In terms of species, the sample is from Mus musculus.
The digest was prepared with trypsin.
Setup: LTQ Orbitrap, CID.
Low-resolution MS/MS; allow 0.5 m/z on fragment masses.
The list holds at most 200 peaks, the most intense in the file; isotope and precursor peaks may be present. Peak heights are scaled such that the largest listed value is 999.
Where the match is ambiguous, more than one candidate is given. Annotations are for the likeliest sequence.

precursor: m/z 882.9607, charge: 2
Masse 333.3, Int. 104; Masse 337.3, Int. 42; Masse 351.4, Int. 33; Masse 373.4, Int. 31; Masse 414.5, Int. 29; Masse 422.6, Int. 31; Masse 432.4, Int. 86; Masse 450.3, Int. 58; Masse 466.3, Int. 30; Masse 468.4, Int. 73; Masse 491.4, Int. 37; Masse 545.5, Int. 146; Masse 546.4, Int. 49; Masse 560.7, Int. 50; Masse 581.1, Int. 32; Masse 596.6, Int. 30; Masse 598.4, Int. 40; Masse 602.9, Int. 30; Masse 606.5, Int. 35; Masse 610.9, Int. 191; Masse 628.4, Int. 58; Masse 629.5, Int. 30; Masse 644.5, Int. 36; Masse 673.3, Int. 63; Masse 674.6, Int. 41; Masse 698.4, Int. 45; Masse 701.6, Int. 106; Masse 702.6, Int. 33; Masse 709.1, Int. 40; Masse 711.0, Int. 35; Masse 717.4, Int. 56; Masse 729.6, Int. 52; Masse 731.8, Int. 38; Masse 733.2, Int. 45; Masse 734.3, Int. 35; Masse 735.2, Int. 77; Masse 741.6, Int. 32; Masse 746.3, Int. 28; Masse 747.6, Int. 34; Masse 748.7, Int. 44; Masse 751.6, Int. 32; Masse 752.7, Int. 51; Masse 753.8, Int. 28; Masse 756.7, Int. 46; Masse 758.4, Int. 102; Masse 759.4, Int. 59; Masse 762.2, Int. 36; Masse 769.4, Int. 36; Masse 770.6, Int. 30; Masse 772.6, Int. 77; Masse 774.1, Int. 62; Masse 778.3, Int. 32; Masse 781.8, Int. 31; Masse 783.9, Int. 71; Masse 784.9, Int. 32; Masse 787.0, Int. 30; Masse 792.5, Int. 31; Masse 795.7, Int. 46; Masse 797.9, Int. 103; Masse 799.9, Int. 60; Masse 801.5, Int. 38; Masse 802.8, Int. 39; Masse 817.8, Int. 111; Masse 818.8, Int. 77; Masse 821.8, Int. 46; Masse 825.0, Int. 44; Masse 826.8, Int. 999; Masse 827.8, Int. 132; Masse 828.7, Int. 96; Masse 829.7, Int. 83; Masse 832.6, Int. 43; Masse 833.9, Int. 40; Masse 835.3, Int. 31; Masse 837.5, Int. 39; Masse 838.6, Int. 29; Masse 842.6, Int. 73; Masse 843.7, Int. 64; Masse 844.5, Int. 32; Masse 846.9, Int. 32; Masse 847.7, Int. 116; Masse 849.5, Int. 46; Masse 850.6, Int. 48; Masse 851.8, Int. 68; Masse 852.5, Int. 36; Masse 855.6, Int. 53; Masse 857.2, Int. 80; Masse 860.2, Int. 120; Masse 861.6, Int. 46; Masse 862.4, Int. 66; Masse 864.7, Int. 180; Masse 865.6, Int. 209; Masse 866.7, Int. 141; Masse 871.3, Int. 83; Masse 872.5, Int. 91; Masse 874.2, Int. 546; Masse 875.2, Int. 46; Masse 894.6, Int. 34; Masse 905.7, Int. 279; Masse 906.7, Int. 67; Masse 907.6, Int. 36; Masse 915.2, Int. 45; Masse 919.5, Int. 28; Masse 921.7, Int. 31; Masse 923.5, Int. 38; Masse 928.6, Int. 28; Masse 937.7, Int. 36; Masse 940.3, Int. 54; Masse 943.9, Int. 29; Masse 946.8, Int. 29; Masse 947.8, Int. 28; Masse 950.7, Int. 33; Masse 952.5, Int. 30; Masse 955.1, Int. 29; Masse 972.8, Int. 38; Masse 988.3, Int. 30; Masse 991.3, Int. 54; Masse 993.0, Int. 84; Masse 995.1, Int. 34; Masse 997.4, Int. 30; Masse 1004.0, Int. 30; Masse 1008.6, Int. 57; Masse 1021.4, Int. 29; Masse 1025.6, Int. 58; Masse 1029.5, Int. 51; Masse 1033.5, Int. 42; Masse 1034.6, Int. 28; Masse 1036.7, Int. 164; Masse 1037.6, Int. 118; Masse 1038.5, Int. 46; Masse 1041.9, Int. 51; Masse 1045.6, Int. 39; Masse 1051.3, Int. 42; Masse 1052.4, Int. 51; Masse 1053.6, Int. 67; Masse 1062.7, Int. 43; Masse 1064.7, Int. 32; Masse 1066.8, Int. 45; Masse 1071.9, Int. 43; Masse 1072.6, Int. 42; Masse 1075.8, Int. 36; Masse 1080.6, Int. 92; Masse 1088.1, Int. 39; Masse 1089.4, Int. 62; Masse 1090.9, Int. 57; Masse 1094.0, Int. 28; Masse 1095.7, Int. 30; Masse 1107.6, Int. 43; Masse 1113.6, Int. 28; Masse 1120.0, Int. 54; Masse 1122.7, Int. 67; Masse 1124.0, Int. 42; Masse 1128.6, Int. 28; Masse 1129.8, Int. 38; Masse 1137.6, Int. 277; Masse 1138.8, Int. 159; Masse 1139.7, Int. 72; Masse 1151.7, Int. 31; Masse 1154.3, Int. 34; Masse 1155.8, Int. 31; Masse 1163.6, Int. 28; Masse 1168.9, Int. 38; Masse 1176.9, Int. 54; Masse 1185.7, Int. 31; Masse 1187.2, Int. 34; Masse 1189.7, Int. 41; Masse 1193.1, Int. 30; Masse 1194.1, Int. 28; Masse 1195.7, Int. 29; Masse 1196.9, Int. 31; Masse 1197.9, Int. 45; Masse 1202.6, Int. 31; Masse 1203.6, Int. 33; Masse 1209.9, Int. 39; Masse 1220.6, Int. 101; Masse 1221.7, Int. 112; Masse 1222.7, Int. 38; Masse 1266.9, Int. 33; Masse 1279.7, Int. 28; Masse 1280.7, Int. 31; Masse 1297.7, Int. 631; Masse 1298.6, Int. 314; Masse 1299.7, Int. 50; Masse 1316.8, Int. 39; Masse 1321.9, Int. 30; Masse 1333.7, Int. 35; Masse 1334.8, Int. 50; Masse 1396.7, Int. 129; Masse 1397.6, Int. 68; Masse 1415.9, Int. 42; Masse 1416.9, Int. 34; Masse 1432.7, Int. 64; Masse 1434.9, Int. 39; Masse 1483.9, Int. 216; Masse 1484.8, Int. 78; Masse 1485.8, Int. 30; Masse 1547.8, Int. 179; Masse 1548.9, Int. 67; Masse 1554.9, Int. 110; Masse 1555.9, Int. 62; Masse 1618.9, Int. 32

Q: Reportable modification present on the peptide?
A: Yes. Modification list: carbamidomethylation on C6.

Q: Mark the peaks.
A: 333.3 = y(3) +DAK | 432.4 = y(4) +V | 545.5 = y(5) +L | 644.5 = y(6) +V | 758.4 = y(7) +N | 905.7 = y(8) +F | 1036.7 = y(9) +M | 1137.6 = y(10) +T | 1297.7 = y(11) +C(cam) | 1396.7 = y(12) +V | 1483.9 = y(13) +S | 1554.9 = y(14) +A | 826.8 = y(15)²⁺ +P | 468.4 = b(5) | 628.4 = b(6) +C(cam) | 729.6 = b(7) +T | 1220.6 = b(11) | 1333.7 = b(12) +L | 1432.7 = b(13) +V | 1547.8 = b(14) +D | 1618.9 = b(15) +A | 351.4 = b(4)-H2O | 450.3 = b(5)-H2O | 1202.6 = b(11)-H2O | 701.6 = a(7) | 874.2 = parent-H2O²⁺ | 546.4 = y(5) isotope | 629.5 = b(6) isotope | 759.4 = y(7) isotope | 906.7 = y(8) isotope | 1037.6 = y(9) isotope | 1138.8 = y(10) isotope | 1298.6 = y(11) isotope | 1397.6 = y(12) isotope | 1484.8 = y(13) isotope | 1548.9 = b(14) isotope | 1555.9 = y(14) isotope

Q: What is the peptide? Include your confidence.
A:
1. IPASVC(cam)TMFNVLVDAK	probable

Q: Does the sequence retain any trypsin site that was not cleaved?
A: Missed sites: 0.